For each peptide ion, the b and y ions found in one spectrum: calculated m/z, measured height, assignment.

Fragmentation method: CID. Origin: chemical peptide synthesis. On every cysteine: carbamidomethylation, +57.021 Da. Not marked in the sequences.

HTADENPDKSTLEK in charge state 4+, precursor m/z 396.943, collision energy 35
120.061 16 b2 2+
147.113 6 y1
195.123 6 y3 2+
213.093 13 b4 2+
239.114 28 b2
245.647 21 y4 2+
274.152 2 y7 3+
276.155 15 y2
277.614 110 b5 2+
289.163 1 y5 2+
306.503 354 y8 3+
310.151 57 b3
334.635 149 b6 2+
336.818 9 b9 3+
344.517 86 y9 3+
353.211 20 y6 2+
365.828 12 b10 3+
383.162 4 b7 2+
387.531 17 y10 3+
389.239 51 y3
399.511 1 b11 3+
410.724 32 y7 2+
425.178 145 b4
425.874 39 y11 3+
437.205 6 b12 3+
440.675 5 b8 2+
449.553 7 y12 3+
459.251 999 y8 2+
480.220 6 b13 3+
490.287 20 y4
504.723 5 b9 2+
516.272 83 y9 2+
548.239 3 b10 2+
554.221 117 b5
577.319 11 y5
598.763 11 b11 2+
638.307 1 y11 2+
655.305 1 b12 2+
668.263 46 b6
705.414 3 y6
820.441 1 y7
917.494 1 y8

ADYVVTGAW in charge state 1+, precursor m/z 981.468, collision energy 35
276.134 1 y2
333.156 2 y3
350.135 10 b3
434.203 40 y4
449.203 37 b4
533.272 69 y5
548.271 87 b5
632.340 14 y6
649.319 75 b6
706.341 124 b7
777.378 999 b8
795.404 15 y7
910.430 1 y8

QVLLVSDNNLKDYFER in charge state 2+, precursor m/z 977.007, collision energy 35
304.162 17 y2
341.218 107 b3
451.230 86 y3
454.302 82 b4
542.775 7 y8 2+
553.371 67 b5
599.796 89 y9 2+
614.293 566 y4
640.403 12 b6
657.310 20 y10 2+
670.364 1 b12 2+
700.826 161 y11 2+
729.320 359 y5
750.360 166 y12 2+
751.896 5 b13 2+
755.430 57 b7
806.902 278 y13 2+
825.430 5 b14 2+
857.415 198 y6
863.444 546 y14 2+
869.473 17 b8
912.978 68 y15 2+
970.499 103 y7
983.516 11 b9
1084.542 103 y8
1096.600 39 b10
1198.585 526 y9
1224.695 37 b11
1313.612 226 y10
1339.722 190 b12
1400.644 999 y11
1499.713 390 y12
1502.785 42 b13
1612.797 120 y13
1649.853 12 b14
1725.881 63 y14
1778.896 33 b15
1824.949 1 y15

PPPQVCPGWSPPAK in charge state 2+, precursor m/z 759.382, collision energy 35
292.166 1 b3
315.203 25 y3
412.255 179 y4
420.224 25 b4
499.287 72 y5
500.239 19 y9 2+
519.293 41 b5
549.774 2 y10 2+
662.329 498 y12 2+
679.323 49 b6
685.367 14 y6
710.856 999 y13 2+
742.388 35 y7
776.376 2 b7
833.397 15 b8
839.441 152 y8
999.472 107 y9
1019.477 53 b9
1098.540 93 y10
1106.509 126 b10
1203.562 13 b11
1226.599 5 y11
1300.614 2 b12
1323.651 141 y12
1371.651 16 b13
1420.704 6 y13

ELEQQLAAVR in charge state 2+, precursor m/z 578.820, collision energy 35
175.119 167 y1
243.134 41 b2
265.176 3 y5 2+
274.187 503 y2
329.206 13 y6 2+
345.224 999 y3
372.177 48 b3
393.235 106 y7 2+
416.262 957 y4
457.756 156 y8 2+
500.235 48 b4
514.298 45 y9 2+
529.346 566 y5
628.294 76 b5
657.404 373 y6
741.378 132 b6
785.463 243 y7
812.415 150 b7
883.452 120 b8
914.505 180 y8
982.520 163 b9
1027.589 10 y9

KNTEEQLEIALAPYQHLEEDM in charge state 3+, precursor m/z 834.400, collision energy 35
237.121 1 b4 2+
243.145 19 b2
265.085 51 y2
344.193 12 b3
387.160 5 y6 2+
394.128 71 y3
422.214 6 b7 2+
451.190 9 y7 2+
473.235 20 b4
486.735 36 b8 2+
523.170 47 y4
543.277 61 b9 2+
578.796 235 b10 2+
581.248 255 y9 2+
602.278 42 b5
616.766 227 y10 2+
635.338 347 b11 2+
636.255 68 y5
670.856 703 b12 2+
673.308 51 y11 2+
708.827 51 y12 2+
719.383 77 b13 2+
730.337 37 b6
765.369 55 y13 2+
773.313 76 y6
800.914 108 b14 2+
843.421 25 b7
864.944 57 b15 2+
886.432 30 y15 2+
901.372 45 y7
933.473 53 b16 2+
950.461 24 y16 2+
972.463 77 b8
990.015 177 b17 2+
1054.537 999 b18 2+
1064.435 26 y8
1079.504 16 y18 2+
1085.547 69 b9
1119.058 872 b19 2+
1130.028 25 y19 2+
1156.584 76 b10
1161.488 820 y9
1176.571 668 b20 2+
1187.049 29 y20 2+
1232.525 167 y10
1269.668 76 b11
1340.706 116 b12
1345.609 27 y11
1416.646 25 y12
1529.730 1 y13

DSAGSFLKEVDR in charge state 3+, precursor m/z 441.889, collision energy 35
175.119 168 y1
195.111 9 y3 2+
203.066 92 b2
259.632 4 y4 2+
274.103 21 b3
290.146 29 y2
323.680 32 y5 2+
331.125 14 b4
380.222 57 y6 2+
389.214 70 y3
403.706 227 b8 2+
418.157 94 b5
453.756 56 y7 2+
468.227 21 b9 2+
497.272 70 y8 2+
518.257 73 y4
525.783 534 y9 2+
561.301 999 y10 2+
565.225 20 b6
575.275 26 b11 2+
604.817 33 y11 2+
646.352 7 y5
678.309 8 b7
759.436 1 y6
806.404 1 b8
906.504 1 y7
935.447 2 b9
993.536 1 y8